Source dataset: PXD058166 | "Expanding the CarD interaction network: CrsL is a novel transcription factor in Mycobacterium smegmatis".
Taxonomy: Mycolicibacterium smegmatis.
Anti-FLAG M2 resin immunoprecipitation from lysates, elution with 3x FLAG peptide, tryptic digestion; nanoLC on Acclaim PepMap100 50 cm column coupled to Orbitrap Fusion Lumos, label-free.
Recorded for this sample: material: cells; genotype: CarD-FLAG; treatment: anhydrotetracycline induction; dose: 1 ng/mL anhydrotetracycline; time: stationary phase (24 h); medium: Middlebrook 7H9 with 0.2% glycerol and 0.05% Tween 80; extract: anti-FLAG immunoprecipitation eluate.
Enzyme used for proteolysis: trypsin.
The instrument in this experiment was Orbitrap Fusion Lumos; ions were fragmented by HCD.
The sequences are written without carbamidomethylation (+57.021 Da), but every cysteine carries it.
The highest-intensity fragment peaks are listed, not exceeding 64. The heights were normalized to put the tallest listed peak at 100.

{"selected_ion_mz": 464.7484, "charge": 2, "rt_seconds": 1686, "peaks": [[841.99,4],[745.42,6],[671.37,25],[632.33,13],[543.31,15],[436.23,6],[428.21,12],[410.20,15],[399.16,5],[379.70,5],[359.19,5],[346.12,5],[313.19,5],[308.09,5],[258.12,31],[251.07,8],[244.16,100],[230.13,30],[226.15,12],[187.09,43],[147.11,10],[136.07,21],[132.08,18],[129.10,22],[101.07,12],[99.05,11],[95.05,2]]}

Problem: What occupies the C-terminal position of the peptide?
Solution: That is lysine (K).

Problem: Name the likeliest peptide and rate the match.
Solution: AWQALDPK (0.99)

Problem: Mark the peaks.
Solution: imm(Q) (101.07), y1-H2O (129.10), y1 (147.11), y2-H2O (226.15), a2 (230.13), y2 (244.16), b2 (258.12), int QAL (313.19), y3 (359.19), int QALD (428.21), y5 (543.31), y6 (671.37)